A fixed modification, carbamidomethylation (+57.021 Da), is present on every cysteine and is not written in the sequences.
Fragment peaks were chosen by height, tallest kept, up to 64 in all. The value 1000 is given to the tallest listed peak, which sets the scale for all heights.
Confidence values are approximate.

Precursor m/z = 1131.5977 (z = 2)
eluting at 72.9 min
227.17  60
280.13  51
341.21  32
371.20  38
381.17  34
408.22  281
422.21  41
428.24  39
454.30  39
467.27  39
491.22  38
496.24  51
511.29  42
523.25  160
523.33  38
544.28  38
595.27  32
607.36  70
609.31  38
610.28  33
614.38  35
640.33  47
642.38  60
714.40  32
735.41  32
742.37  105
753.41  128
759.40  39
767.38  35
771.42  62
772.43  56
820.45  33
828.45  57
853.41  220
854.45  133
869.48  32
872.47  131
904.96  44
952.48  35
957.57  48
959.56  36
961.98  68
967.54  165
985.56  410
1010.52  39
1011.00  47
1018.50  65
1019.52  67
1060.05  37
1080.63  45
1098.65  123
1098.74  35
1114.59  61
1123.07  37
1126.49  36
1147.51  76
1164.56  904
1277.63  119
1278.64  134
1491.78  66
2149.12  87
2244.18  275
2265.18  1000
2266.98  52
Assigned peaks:
408.22 → y3 +FNK
523.25 → y4 +D
853.41 → y7 +SKD
952.48 → y8 +V
1164.56 → y10 +PD
1277.63 → y11 +I
1491.78 → y13 +TI
904.96 → y16^2 +STE
961.98 → y17^2 +N
1018.50 → y18^2 +L
2149.12 → y19 +L
227.17 → b2 +LL
454.30 → b4 +LN
642.38 → b6 +ST
771.42 → b7 +E
872.47 → b8 +T
985.56 → b9 +I
1098.65 → b10 +I
1147.51 → y10-NH3
523.33 → b5-H2O
753.41 → b7-H2O
854.45 → b8-H2O
967.54 → b9-H2O
1080.63 → b10-H2O
1123.07 → prec-NH3^2
1278.64 → y11 13C
Top candidate: LLLNSTETIIPDVSKDDFNK
Estimated confidence: firm, 99%
PTMs: none
Formula: C100H164N24O35
Theoretical neutral mass: 2261.1791 Da
Mass error: +0.8 ppm
Backbone bonds with an ion: 13 of 19
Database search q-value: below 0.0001
Precursor neutral mass: 2261.181 Da

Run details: The sample comes from Flavobacterium johnsoniae. Sample details: medium: CYE medium. Proteins were subjected to digestion with trypsin. Recorded on timsTOF Pro.